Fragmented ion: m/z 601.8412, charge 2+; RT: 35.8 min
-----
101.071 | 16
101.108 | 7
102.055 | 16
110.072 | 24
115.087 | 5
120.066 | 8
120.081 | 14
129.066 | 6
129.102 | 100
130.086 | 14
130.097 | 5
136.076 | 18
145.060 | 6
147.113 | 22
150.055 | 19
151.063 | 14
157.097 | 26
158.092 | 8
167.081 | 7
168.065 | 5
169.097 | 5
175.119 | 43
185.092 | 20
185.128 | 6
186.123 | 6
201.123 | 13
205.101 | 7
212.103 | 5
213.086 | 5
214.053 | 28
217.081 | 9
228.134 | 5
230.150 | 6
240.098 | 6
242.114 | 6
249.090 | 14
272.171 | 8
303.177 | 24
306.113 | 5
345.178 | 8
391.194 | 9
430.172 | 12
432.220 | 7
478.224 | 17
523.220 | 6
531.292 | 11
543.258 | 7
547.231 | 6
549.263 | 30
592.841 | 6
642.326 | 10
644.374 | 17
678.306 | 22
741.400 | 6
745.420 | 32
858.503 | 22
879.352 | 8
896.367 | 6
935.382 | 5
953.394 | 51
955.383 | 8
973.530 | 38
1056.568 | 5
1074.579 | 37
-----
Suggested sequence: KTDLTLVEQR
How sure: 99%
PTMs: none
Chemical formula: C51H91N15O18
Error: +1.0 ppm
Backbone bonds with an ion: 9 of 9
Protein's organism: Drosophila melanogaster
Annotation: {"y1+": 175.119, "y8+": 973.530, "y9+": 1074.579, "y6+": 745.420, "y2+": 303.177, "y7+": 858.503, "y5+": 644.374, "imm(E)": 102.055, "imm(Q)": 101.071, "y4+": 531.292, "y1-NH3+": 158.092, "b3+": 345.178, "a1+": 101.108, "y3+": 432.220, "precursor-H2O++": 592.841, "b2+": 230.150, "y9-H2O+": 1056.568}

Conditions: Origin (species): Drosophila melanogaster. The proteins had been digested by trypsin. The fragmentation method was HCD, and the measurements were made on Q Exactive.